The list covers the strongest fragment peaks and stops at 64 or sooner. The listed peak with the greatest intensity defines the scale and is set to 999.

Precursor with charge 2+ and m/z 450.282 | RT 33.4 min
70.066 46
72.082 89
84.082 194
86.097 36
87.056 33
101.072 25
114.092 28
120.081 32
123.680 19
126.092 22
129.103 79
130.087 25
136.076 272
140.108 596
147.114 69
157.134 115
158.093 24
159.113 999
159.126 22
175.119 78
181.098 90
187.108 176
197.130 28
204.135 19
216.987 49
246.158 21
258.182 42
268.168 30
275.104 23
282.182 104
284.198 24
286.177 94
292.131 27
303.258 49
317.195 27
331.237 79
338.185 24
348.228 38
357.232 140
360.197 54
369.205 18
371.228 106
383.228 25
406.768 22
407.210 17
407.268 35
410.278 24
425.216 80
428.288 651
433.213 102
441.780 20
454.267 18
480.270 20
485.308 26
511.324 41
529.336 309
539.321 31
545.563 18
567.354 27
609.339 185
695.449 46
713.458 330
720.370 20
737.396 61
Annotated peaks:
m/z 147.114: y1
m/z 331.237: y2
m/z 428.288: y3
m/z 529.336: y4
m/z 713.458: y5
m/z 357.232: y5^2
m/z 406.768: y6^2
m/z 187.108: b2
m/z 371.228: b3
m/z 129.103: y1-18
m/z 130.087: y1-17
m/z 410.278: y3-18
m/z 511.324: y4-18
m/z 695.449: y5-18
m/z 348.228: y5-18^2
m/z 454.267: b4-18
m/z 159.113: a2
m/z 258.182: int. K[+56.0262]T-28
m/z 268.168: int. K[+56.0262]T-18
m/z 282.182: int. PK[+56.0262]
m/z 284.198: int. VK[+56.0262]
m/z 286.177: int. K[+56.0262]T
m/z 383.228: int. K[+56.0262]TP
m/z 567.354: int. K[+56.0262]TPK[+56.0262]
m/z 70.066: immonium P
m/z 72.082: immonium V
m/z 84.082: immonium K-17
Peptide: SVK[+56.0262]TPK[+56.0262]K - fairly high
Modifications: propionylation on K3 and propionylation on K6; Theoretical neutral mass: 898.5488 Da; Intensity explained: 62%; Bonds covered: 6 of 6; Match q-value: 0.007; From protein: Histone H1.1 (H1-1, Q02539); Residues: 149-155; Species: Homo sapiens; Neutral mass: 898.549 Da

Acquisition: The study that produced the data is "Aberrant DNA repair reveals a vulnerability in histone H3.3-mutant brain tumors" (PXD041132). Sample organism: Homo sapiens. Total extracts run on SDS-PAGE; histone and SNAP-H3.3 bands excised, propionylated, trypsin digested, C8 StageTip cleaned; C18 nanoLC 50-min gradient, Q Exactive HF DDA top10. The sample: strain: U2OS; material: cells (histone gel bands from total extract). Peptides were generated by digestion with trypsin. The measurements used Q Exactive HF as the mass spectrometer and HCD for fragmentation.